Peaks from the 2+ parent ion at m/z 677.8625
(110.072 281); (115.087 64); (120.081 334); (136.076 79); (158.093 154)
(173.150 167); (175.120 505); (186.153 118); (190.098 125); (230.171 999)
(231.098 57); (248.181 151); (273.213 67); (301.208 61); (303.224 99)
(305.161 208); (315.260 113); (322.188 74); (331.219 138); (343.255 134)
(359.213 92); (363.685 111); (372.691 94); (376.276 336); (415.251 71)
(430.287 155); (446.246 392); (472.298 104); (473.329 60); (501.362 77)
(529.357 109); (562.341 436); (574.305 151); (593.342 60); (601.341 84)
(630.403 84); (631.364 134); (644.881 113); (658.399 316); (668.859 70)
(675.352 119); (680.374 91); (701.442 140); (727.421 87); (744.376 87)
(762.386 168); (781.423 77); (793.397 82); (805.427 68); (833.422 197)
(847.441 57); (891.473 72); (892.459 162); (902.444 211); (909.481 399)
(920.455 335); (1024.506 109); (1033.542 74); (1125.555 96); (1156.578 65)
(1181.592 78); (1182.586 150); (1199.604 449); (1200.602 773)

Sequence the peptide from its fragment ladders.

Precursor neutral mass is 1353.710 Da (m/z 677.8625, charge state 2+).

We read the y series from the C-terminus, starting from water plus a proton (19.018):
y1 175.120: +156.102 = R
y2 322.188: +147.068 = F
y(n) 593.342: +271.154 = unidentified residues
y(n) 680.374: +87.032 = S
y(n) 781.423: +101.049 = T
y(n) 909.481: +128.058 = Q
y(n) 1024.506: +115.025 = a mass that would fit D
End of the y ladder to MH+: 330.21 = T with the terminal +229.16

The b-ion series, read from the N-terminus, with a start of 1.007 (one proton):
b1 331.219: +330.212 = T with the terminal +229.16
b2 446.246: +115.027 = a mass that would fit D
b3 574.305: +128.059 = Q
b4 675.352: +101.047 = T
b5 762.386: +87.034 = S
b6 833.422: +71.036 = A
b7 920.455: +87.033 = S
b8 1033.542: +113.087 = L/I
Beyond the last b ion, up to the whole peptide (MH+, less water): 303.17 = a gap, perhaps F + R

Reading, N- to C-terminus: [TMT6plex]-T[115.027 Da]QTSASLFR (unresolved stretches are given as masses). Each L may be isoleucine.

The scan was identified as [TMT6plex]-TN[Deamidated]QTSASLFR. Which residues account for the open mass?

115.027 Da is N[Deamidated], whose residues add up to 115.027.
The whole peptide comes to 1353.709 Da, against 1353.710 measured.

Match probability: 99%
Peak labels: 120.081 = immonium F; 158.093 = y(1)-NH3+; 175.120 = y(1)+; 230.171 = intact tag; 303.224 = a(1)+; 305.161 = y(2)-NH3+; 322.188 = y(2)+; 331.219 = b(1)+; 446.246 = b(2)+; 574.305 = b(3)+; 593.342 = y(5)+; 668.859 = p-H2O++; 675.352 = b(4)+; 680.374 = y(6)+; 744.376 = b(5)-H2O+; 762.386 = b(5)+; 781.423 = y(7)+; 805.427 = a(6)+; 833.422 = b(6)+; 891.473 = y(8)-H2O+; 892.459 = y(8)-NH3+; 902.444 = b(7)-H2O+; 909.481 = y(8)+; 920.455 = b(7)+; 1024.506 = y(9)+; 1033.542 = b(8)+